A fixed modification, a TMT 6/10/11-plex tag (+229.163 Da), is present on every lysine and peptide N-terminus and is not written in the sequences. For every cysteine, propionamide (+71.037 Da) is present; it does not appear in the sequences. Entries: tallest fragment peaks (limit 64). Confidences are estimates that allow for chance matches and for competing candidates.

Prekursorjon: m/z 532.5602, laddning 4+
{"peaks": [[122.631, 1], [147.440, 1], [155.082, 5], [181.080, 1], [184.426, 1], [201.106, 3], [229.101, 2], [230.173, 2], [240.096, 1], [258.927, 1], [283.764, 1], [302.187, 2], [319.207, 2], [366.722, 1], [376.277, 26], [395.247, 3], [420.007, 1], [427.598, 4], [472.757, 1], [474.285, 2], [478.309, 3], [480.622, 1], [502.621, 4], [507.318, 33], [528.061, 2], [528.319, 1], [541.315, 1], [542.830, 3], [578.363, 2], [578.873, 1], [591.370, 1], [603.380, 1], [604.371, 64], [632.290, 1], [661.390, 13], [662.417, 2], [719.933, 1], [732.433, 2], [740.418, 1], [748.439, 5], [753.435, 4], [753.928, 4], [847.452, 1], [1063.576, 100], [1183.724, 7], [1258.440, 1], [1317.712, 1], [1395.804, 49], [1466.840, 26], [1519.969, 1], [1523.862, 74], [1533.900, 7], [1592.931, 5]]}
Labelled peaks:
y1: 376.277
y2: 507.318
y3: 604.371
y4: 661.390
y5: 732.433
y5^2: 366.722
y6: 847.452
y7^2: 472.757
b4^2: 478.309
b4^3: 319.207
b5^2: 542.830
b6: 1183.724
b6^3: 395.247
b7^3: 427.598
b8: 1395.804
b9: 1466.840
b10: 1523.862
b10-18^2: 753.435
b10-17^2: 753.928
precursor-18^4: 528.061
int. GP: 155.082
int. PM-28: 201.106
int. PM: 229.101
whole tag: 230.173
Proposed sequence: KRPDEVPDAGPMK [firm, 99%]
Mods: only the fixed ones
Chemical formula: C85[13C]12H162N21[15N]3O26S
Monoisotopic mass: 2126.2126 Da
Mass error: -0.4 ppm
Backbone bonds with an ion: 9 of 12
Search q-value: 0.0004
Protein: Isoform 3 of Neuroplastin (Nptn, P97300-3)
Protein positions: 247-259

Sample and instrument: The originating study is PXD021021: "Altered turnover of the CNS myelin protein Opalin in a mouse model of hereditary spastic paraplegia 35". Taxon: Mus musculus. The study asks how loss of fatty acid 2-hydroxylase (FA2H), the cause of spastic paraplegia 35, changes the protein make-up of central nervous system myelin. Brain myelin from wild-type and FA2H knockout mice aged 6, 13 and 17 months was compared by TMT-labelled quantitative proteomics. Recorded for this sample: material: brain myelin; mixed conditions: wild type and FA2H knockout at 6, 13 and 17 months. The peptides come from proteins digested with trypsin. Note that the instrument was LTQ Orbitrap Velos. Peaks come from MaxQuant's processed lists, in which most multiply charged fragments are given as 1+.